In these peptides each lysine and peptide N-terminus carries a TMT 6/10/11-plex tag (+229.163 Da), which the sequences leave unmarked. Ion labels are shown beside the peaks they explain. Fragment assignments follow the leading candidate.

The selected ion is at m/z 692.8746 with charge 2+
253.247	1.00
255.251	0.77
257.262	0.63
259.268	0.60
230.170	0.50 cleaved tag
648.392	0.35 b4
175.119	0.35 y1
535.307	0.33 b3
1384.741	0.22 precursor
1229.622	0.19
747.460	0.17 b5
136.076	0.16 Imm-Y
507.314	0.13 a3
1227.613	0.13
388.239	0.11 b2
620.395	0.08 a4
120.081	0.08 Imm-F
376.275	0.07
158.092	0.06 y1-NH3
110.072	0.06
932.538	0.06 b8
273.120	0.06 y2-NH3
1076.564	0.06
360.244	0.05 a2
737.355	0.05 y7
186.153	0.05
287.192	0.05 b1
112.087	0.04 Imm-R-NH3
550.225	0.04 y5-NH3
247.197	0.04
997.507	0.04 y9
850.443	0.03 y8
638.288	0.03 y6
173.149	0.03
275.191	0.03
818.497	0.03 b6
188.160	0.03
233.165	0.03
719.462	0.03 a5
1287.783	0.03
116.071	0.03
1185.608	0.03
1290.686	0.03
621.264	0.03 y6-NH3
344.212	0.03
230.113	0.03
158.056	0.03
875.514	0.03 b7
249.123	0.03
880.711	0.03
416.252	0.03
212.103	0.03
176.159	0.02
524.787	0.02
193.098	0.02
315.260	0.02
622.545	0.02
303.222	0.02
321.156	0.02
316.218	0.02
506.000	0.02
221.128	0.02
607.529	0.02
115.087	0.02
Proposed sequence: GTFIVAGGYDR [99%]
PTMs: only the fixed ones; Calculated mass: 1383.7350 Da; Error: -0.2 ppm; Intensity explained: 42%; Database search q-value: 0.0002; Neutral mass: 1383.735 Da; Residues whose order the peaks leave open: Y9-D10

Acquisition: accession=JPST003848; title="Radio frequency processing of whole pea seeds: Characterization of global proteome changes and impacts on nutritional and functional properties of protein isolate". Organism: Lathyrus oleraceus subsp. oleraceus. Recorded for this sample: material: seed protein isolate. The digest was prepared with trypsin. Instrument for these spectra: Q Exactive.